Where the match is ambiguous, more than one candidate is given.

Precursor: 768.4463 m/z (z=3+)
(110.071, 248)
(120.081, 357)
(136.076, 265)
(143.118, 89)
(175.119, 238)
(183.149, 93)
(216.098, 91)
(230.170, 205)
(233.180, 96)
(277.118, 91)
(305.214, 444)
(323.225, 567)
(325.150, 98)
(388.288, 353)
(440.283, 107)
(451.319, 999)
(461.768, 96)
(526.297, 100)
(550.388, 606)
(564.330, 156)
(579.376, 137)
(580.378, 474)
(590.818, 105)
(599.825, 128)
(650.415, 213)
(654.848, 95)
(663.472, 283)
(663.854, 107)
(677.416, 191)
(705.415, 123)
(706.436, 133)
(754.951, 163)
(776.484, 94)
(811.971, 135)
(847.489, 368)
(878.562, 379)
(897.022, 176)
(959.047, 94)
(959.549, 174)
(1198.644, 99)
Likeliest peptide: K[TMTpro]FPSGTFEQVSQLVK[TMTpro] (fair, 80%); else [TMTpro]-KFPSGTFEQVSQLVK[TMTpro] (speculative, 15%)
Positional isomers that this scan does not fully resolve.
Protein: Vitamin D-binding protein (GC, P02774); Protein's organism: Homo sapiens; Neutral mass: 2302.317 Da
Fragment matches (first sequence): y1 451.319 | y2 550.388 | y3 663.472 | y5 878.562 | b2 580.378 | b6(2+) 461.768 | b8 1198.644 | b8(2+) 599.825 | b9(2+) 663.854 | b7-18(2+) 526.297 | b8-18(2+) 590.818 | b9-18(2+) 654.848 | SQ internal 216.098 | FE internal 277.118 | imm. F 120.081 | intact tag 305.214

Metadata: Organism: Homo sapiens. Proteolytic enzyme: trypsin. Instrument used: Orbitrap Exploris 480. Fragmentation used: HCD.